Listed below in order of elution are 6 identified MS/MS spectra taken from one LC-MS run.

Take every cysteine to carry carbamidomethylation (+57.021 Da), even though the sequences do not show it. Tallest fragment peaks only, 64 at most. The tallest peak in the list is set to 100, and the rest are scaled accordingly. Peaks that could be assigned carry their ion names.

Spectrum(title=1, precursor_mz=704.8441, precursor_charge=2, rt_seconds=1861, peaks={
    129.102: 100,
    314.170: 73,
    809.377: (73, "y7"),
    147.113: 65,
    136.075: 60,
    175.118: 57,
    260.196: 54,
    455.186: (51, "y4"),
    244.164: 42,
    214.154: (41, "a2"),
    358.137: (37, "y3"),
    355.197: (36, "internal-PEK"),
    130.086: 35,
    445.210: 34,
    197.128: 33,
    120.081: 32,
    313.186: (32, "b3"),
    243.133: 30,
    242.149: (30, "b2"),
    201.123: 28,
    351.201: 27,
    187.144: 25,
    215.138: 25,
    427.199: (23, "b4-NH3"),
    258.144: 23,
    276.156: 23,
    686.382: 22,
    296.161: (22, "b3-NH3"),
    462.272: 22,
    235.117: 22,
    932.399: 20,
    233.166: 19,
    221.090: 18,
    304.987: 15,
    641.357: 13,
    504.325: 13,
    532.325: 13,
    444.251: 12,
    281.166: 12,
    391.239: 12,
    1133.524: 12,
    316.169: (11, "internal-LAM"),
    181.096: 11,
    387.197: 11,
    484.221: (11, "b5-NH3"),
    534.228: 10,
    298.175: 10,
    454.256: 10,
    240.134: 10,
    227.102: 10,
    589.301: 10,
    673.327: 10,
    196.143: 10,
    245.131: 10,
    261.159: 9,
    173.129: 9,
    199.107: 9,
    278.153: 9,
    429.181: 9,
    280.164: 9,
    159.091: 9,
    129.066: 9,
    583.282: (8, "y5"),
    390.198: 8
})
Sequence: QLAMGVPEKPHSD (very strong)
Explained intensity: 24%; Measured neutral mass: 1407.674 Da; Order not fixed by the main ion series: Q1-L2, M4-V6, P7-E8, H11-D13

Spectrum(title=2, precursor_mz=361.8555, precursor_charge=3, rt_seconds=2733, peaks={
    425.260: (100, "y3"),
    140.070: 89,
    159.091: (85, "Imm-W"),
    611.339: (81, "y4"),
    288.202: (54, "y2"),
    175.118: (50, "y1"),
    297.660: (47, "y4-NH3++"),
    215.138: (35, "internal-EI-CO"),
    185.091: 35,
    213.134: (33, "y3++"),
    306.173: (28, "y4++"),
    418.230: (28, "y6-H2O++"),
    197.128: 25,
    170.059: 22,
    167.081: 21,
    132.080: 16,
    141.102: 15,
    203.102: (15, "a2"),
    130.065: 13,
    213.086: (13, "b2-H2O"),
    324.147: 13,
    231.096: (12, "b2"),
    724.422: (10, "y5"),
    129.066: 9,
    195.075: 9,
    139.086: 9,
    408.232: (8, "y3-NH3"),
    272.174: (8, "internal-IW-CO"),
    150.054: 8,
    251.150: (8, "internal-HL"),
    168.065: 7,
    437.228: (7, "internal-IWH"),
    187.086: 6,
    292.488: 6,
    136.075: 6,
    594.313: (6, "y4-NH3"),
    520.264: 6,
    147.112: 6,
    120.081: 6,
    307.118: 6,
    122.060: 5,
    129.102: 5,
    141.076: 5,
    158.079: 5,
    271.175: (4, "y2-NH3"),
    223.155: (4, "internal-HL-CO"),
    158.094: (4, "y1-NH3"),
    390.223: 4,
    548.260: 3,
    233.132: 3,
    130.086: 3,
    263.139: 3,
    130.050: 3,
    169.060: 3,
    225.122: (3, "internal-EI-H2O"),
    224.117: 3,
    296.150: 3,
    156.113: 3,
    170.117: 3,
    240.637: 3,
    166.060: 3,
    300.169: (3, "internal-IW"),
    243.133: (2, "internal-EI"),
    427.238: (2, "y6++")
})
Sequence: ETEIWHLR (very strong)
Explained intensity: 62%; Measured neutral mass: 1082.545 Da; Order not fixed by the main ion series: E1-T2

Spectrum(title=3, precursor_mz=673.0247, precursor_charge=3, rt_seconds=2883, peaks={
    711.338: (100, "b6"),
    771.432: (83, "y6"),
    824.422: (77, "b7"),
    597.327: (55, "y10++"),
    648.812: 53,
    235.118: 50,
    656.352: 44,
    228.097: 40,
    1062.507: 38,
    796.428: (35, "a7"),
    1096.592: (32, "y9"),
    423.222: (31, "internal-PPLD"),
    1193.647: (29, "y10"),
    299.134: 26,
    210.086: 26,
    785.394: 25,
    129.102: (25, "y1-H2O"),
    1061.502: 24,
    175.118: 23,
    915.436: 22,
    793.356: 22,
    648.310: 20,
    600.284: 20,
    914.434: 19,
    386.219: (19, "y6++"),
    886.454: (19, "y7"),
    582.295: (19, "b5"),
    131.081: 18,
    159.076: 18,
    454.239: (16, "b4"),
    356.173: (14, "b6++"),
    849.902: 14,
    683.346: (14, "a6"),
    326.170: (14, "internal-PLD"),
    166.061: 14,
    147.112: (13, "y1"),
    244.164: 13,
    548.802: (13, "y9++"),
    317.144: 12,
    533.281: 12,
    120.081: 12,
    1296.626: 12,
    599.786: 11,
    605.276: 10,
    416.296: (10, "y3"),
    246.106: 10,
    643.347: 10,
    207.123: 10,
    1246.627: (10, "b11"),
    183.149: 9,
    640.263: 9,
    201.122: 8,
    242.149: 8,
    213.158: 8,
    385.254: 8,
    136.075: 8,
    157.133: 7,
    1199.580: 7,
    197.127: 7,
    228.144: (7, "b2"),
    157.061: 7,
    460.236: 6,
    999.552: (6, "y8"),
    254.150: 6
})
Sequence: RAPEQELPPLDPEEIRK (very strong)
Explained intensity: 47%; Measured neutral mass: 2016.052 Da; Order not fixed by the main ion series: R1-A2, P3-E4, P12-E14, I15-R16
Apparently also in the isolation window: ASSAISSDPHFEEPGPMVR/3 at m/z 671.98, with b2 159.076, y1 175.118, b3 246.106, b4 317.144, y6 656.352, y7 785.394, y8 914.434, y9 1061.502

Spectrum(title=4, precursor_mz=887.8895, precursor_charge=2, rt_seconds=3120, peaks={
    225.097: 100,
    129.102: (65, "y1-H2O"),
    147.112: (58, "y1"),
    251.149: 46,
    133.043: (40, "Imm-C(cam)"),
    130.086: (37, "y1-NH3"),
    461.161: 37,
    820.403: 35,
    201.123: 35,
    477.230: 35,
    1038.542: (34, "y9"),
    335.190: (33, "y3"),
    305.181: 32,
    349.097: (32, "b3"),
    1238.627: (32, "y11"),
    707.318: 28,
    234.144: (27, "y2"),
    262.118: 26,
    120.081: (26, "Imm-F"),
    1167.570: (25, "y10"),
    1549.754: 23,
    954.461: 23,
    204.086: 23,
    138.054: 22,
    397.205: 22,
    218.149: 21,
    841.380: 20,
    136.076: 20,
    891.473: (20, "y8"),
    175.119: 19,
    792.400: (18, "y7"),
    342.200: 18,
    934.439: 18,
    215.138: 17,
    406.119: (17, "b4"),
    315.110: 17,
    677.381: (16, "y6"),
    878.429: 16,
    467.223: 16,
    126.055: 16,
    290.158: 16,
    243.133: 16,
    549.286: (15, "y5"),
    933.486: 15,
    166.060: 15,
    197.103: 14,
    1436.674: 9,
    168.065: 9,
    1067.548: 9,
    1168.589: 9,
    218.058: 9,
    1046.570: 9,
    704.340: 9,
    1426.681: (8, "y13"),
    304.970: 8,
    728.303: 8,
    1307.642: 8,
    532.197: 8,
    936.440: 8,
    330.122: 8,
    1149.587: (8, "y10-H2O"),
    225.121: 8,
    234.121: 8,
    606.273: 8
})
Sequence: MGCGMAEFVDKDVTSK (very strong)
Explained intensity: 36%; Measured neutral mass: 1773.764 Da; Order not fixed by the main ion series: M1-C3, D12-V13
Apparently also in the isolation window: HSLECTLILTEGDSAK/2 at m/z 887.43, with y2 218.149, b2 225.097, y3 305.181, b4 467.223, y5 477.230, y6 606.273, y7 707.318, b6 728.303, y8 820.403, b7 841.380, y9 933.486, b8 954.461, y10 1046.570, b9 1067.548, y12 1307.642

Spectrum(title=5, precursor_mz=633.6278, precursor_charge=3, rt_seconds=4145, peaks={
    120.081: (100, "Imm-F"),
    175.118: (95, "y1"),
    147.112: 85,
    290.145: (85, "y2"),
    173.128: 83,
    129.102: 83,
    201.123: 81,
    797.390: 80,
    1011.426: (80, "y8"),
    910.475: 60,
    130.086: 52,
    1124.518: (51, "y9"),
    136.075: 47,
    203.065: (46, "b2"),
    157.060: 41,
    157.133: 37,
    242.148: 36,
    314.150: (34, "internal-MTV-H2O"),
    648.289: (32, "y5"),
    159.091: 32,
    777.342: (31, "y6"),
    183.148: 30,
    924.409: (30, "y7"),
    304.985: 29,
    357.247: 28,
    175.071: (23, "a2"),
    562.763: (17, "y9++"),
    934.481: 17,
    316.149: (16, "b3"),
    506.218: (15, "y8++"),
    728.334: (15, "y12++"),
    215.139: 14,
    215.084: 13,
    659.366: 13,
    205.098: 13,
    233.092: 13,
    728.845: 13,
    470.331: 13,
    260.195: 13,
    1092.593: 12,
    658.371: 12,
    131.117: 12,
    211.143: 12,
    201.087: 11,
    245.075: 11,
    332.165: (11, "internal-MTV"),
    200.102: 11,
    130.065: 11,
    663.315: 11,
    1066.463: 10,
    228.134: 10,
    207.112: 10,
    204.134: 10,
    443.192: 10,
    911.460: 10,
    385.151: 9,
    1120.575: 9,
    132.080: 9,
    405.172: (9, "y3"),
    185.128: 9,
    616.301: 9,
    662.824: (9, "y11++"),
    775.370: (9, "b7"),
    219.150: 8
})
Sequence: SDLQMTVLSFEKDDDR (very strong)
Explained intensity: 38%; Measured neutral mass: 1897.862 Da; Order not fixed by the main ion series: S1-D2, T6-V7, K12-D13

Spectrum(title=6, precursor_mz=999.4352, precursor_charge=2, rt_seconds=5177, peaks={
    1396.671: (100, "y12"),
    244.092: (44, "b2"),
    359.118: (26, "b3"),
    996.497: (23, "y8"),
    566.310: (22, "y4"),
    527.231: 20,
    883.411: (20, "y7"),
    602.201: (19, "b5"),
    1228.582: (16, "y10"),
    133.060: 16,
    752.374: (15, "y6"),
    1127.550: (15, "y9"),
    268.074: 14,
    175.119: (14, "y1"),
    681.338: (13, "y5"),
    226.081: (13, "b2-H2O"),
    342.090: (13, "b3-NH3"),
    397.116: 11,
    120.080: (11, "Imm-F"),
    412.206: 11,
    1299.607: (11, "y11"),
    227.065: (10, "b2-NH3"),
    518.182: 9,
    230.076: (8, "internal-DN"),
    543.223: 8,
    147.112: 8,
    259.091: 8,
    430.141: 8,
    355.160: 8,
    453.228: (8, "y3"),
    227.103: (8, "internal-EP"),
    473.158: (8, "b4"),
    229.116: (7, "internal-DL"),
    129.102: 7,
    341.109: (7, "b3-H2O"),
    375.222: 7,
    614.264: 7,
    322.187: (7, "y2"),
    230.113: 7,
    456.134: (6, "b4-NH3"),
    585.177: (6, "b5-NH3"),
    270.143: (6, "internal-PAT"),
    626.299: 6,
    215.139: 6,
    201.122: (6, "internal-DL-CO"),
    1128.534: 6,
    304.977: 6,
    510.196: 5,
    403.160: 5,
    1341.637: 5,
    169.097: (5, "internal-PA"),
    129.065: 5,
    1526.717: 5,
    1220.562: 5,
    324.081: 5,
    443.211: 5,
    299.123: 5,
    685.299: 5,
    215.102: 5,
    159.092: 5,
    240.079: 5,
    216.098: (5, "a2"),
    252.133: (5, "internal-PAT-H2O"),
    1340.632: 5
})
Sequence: DQDNEPATMLMADLMFR (very strong)
Explained intensity: 66%; Measured neutral mass: 1996.856 Da; Order not fixed by the main ion series: D1-Q2

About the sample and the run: The sample was obtained from Mus musculus. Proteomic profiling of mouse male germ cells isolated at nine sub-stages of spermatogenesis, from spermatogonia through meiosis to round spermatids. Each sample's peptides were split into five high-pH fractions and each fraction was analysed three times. Proteins were cut into peptides with trypsin. Fragmentation: HCD; instrument: Q Exactive HF.